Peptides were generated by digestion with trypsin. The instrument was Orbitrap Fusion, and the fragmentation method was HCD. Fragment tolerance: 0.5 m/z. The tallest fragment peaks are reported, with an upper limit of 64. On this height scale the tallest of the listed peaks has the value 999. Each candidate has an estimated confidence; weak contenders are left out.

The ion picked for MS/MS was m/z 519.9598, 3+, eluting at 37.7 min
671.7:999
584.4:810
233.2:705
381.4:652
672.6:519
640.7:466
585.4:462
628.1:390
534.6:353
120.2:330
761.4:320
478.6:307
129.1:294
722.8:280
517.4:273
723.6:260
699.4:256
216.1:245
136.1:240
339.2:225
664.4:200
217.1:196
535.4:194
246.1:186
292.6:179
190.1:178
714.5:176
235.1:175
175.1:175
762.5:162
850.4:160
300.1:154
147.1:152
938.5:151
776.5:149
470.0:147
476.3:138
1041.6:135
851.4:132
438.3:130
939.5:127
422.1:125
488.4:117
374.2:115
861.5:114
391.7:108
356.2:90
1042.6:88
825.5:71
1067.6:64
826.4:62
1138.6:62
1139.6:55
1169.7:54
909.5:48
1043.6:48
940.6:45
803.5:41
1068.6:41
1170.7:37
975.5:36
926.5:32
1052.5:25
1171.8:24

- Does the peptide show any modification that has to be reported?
  No modification to report.

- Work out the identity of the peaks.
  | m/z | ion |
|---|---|
| 147.1 | y1 +K |
| 246.1 | y2 +V |
| 374.2 | y3 +Q |
| 584.4 | y5 +PL |
| 699.4 | y6 +D |
| 926.5 | y8 +QV |
| 1041.6 | y9 +D |
| 1169.7 | y10 +K |
| 722.8 | y12^2+ +FQ |
| 517.4 | b4 |
| 129.1 | y1-18 |
| 356.2 | y3-18 |
| 909.5 | y8-17 |
| 233.2 | a2 |
| 120.2 | Imm-F |
| 1042.6 | y9 M+1 |
| 1170.7 | y10 M+1 |

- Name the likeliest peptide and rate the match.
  {"LFQKDQVDPLQVK": "99%"}